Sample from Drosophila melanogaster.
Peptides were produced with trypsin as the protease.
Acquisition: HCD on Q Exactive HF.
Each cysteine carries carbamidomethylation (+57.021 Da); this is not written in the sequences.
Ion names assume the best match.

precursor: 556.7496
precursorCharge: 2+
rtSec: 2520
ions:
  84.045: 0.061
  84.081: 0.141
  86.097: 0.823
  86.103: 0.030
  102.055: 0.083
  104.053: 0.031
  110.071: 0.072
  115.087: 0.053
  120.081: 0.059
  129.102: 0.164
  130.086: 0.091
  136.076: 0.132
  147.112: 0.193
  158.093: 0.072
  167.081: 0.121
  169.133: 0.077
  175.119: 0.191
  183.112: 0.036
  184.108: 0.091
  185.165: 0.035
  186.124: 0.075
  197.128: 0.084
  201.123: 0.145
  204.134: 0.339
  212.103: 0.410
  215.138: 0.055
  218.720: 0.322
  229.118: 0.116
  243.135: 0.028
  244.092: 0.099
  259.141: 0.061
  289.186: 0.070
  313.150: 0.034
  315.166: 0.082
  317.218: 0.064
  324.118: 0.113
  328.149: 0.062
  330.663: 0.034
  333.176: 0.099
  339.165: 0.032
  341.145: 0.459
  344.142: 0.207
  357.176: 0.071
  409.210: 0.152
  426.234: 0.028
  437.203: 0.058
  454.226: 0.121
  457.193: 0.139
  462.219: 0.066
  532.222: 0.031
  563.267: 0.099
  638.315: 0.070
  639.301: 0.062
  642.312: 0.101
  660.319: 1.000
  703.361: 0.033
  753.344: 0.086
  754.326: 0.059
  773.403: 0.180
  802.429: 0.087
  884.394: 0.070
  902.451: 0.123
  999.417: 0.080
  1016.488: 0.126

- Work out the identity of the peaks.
  84.045 [Imm-E-H2O], 84.081 [Imm-K-NH3], 86.097 [Imm-L/I], 102.055 [Imm-E], 104.053 [Imm-M], 129.102 [y1-H2O], 130.086 [y1-NH3], 136.076 [Imm-Y], 147.112 [y1], 201.123 [a2], 229.118 [b2], 289.186 [y3], 638.315 [y6], 753.344 [y7], 884.394 [y8], 999.417 [y9]

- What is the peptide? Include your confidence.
  - IDMDGYEAAK (prob. 99%)